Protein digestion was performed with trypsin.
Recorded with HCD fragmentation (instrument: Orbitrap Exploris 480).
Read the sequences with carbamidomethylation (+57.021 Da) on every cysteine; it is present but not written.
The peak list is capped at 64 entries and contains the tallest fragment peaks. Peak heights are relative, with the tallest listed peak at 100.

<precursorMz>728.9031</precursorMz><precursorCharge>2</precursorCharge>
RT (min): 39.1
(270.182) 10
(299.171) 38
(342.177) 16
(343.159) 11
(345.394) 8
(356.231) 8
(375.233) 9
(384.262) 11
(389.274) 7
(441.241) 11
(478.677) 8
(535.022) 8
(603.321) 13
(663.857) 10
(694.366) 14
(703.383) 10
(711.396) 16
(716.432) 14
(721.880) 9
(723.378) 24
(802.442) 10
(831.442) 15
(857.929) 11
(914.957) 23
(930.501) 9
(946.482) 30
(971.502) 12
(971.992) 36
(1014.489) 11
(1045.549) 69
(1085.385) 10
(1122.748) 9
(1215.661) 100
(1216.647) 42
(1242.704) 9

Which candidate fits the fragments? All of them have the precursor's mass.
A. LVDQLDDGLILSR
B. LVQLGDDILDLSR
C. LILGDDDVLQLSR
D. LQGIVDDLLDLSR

LQGIVDDLLDLSR, option D. b and y ions matched: 1 for A, 4 for B, 1 for C and 7 for D.

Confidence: 99%
Fragment annotation:
m/z 270.182: GIV internal
m/z 299.171: b3+
m/z 375.233: y3+
m/z 663.857: y12-NH3++
m/z 716.432: y6+
m/z 723.378: b7-H2O+
m/z 831.442: y7+
m/z 946.482: y8+
m/z 1045.549: y9+
m/z 1215.661: y11+